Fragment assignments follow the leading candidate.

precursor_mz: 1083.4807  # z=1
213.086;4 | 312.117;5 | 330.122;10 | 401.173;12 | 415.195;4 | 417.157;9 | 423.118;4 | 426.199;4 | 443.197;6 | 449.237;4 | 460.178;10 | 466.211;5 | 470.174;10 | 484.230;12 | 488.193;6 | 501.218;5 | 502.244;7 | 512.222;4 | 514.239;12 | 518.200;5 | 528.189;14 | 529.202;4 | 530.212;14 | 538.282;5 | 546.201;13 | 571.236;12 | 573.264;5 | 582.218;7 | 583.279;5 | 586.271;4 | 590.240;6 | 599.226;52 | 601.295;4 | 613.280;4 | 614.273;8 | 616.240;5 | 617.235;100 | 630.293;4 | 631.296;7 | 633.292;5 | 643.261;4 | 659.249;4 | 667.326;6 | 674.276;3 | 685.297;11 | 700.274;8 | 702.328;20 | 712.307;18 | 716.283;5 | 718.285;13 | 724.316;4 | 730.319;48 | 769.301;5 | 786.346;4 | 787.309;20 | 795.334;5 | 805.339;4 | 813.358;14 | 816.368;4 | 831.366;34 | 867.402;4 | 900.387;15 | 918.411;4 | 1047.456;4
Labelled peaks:
312.117 → int EAE-H2O
330.122 → int EAE
417.157 → b4
449.237 → y4-H2O
518.200 → a5
528.189 → b5-H2O
538.282 → y5
546.201 → b5
599.226 → b6-H2O
617.235 → b6
667.326 → y6
702.328 → a7
712.307 → b7-H2O
730.319 → b7
813.358 → b8-H2O
831.366 → b8
867.402 → y8
900.387 → b9-H2O
Call: SEAEEAITSF
Estimated confidence: confident, 99%
Calculated monoisotopic mass: 1082.4768 Da
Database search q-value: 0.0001
Organism: Homo sapiens

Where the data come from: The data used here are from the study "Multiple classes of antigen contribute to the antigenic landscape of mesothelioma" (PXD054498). Sample source (organism): Homo sapiens. Recorded for this sample: material: pleural effusion cells; clinical group: epithelioid malignant pleural mesothelioma; extract: HLA class I peptides (W6/32 immunoprecipitation). Protease digestion: not performed. Note that the instrument was Bruker Daltonics timsTOF series.